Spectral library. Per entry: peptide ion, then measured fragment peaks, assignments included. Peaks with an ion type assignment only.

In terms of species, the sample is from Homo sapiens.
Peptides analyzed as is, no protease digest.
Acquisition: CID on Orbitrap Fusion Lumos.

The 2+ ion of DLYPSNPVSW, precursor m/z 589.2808
201.1235  7.7 <a2>
205.0974  3.4 <y1>
229.1181  4.5 <b2>
292.1294  22.8 <y2>
299.1350  2.7 <internal PSN>
392.1826  46.5 <b3>
488.2512  68.8 <y4>
602.2927  3.9 <y5>
672.3000  11.8 <b6-H2O>
690.3107  53.1 <b6>
786.3788  100.0 <y7>
886.4321  36.2 <b8>
949.4399  3.8 <y8>
955.4476  3.0 <b9-H2O>
973.4632  20.9 <b9>
Confidence: 99%

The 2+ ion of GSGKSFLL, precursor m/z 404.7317
132.1023  16.6 <y1>
245.1862  3.9 <y2>
312.1672  2.4 <b4-H2O>
330.1790  11.0 <b4>
339.1852  8.1 <b7++>
348.1927  2.5 <internal SFL>
395.7275  4.1 <precursor-H2O++>
461.2775  2.4 <y4-H2O>
564.2791  6.8 <b6>
659.3531  6.0 <b7-H2O>
664.4050  18.2 <y6>
677.3635  100.0 <b7>
Confidence: 95%